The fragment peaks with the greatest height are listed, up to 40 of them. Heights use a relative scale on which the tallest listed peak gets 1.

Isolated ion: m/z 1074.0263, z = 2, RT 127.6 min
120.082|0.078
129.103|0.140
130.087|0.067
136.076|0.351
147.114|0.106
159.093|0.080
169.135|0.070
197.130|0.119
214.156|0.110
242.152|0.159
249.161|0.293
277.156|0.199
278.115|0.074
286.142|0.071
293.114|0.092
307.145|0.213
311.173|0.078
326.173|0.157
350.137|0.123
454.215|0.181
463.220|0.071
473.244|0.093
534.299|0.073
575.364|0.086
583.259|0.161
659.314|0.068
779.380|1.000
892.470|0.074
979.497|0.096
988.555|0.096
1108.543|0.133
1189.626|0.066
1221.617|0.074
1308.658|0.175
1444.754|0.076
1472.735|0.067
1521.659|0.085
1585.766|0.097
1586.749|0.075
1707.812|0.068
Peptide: LYEGVNYSIESIPVEFC[Carbamidomethyl]K
Posterior probability: 99%
Mods: carbamidomethylation on C17; Calculated monoisotopic mass: 2146.0293 Da; Backbone bonds with an ion: 13 of 17; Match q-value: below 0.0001; Protein match: Mitochondrial 54S ribosomal protein YmL16 (MRPL6, A0A1D8PRP9); Protein positions: 36-53; Order not fixed by the main ion series: L1-Y2, E3-G4, N6-Y7, P13-V14
Ion assignments:
120.082|0.078 [F immonium]
129.103|0.140 [y1-H2O]
130.087|0.067 [y1-NH3]
136.076|0.351 [Y immonium]
147.114|0.106 [y1]
159.093|0.080 [unknown]
169.135|0.070 [int(PV-CO)]
197.130|0.119 [int(PV)]
214.156|0.110 [unknown]
242.152|0.159 [unknown]
249.161|0.293 [a2]
277.156|0.199 [b2]
278.115|0.074 [int(NY)]
286.142|0.071 [int(EGV)]
293.114|0.092 [int(YE)]
307.145|0.213 [y2]
311.173|0.078 [unknown]
326.173|0.157 [int(PVE)]
350.137|0.123 [int(YEG)]
454.215|0.181 [y3]
463.220|0.071 [b4]
473.244|0.093 [int(PVEF)]
534.299|0.073 [unknown]
575.364|0.086 [unknown]
583.259|0.161 [y4]
659.314|0.068 [b6-NH3]
779.380|1.000 [y6]
892.470|0.074 [y7]
979.497|0.096 [y8]
988.555|0.096 [unknown]
1108.543|0.133 [y9]
1189.626|0.066 [unknown]
1221.617|0.074 [y10]
1308.658|0.175 [y11]
1444.754|0.076 [unknown]
1472.735|0.067 [unknown]
1521.659|0.085 [unknown]
1585.766|0.097 [y13]
1586.749|0.075 [unknown]
1707.812|0.068 [unknown]

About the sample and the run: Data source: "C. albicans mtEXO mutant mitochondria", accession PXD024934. The analysed material came from Candida albicans. Experimental condition: material: isolated mitochondria; extract: FASP trypsin digest. Protease used: trypsin. Instrument and fragmentation method: LTQ Orbitrap Elite, HCD.